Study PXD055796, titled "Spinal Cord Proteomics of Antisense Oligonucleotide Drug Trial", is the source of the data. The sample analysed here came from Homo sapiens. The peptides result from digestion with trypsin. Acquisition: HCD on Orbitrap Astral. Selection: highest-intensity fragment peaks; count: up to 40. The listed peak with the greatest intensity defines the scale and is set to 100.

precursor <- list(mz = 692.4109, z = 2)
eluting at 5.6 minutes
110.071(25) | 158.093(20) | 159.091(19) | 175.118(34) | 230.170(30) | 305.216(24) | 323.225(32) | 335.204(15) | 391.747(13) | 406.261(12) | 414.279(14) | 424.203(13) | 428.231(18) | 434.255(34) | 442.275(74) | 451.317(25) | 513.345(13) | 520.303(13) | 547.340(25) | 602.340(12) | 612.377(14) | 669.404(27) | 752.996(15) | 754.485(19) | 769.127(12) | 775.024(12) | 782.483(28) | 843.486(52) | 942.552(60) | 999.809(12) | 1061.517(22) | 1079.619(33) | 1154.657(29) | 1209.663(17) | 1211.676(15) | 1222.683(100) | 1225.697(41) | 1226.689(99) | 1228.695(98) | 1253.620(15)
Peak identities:
| m/z | ion |
|---|---|
| 110.071 | Imm-H |
| 158.093 | y1-NH3 |
| 159.091 | Imm-W |
| 175.118 | y1 |
| 305.216 | tag ion |
| 391.747 | b5++ |
| 414.279 | a1 |
| 428.231 | int(AGLW) |
| 442.275 | b1 |
| 513.345 | a2 |
| 520.303 | b7++ |
| 602.340 | y5 |
| 612.377 | b3 |
| 669.404 | b4 |
| 754.485 | a5 |
| 782.483 | b5 |
| 843.486 | y8 |
| 942.552 | y9 |
Suggested sequence: [+304.2071]-HVAGLWAGLR
Estimated confidence: 99%
Other candidates: n/a
Elemental formula: C58[13C]7H103N17[15N]2O14
Theoretical neutral mass: 1382.8107 Da
Precursor mass error: -2.5 ppm
Protein: EMILIN-1 (EMILIN1, Q9Y6C2)
Observed mass: 1382.807 Da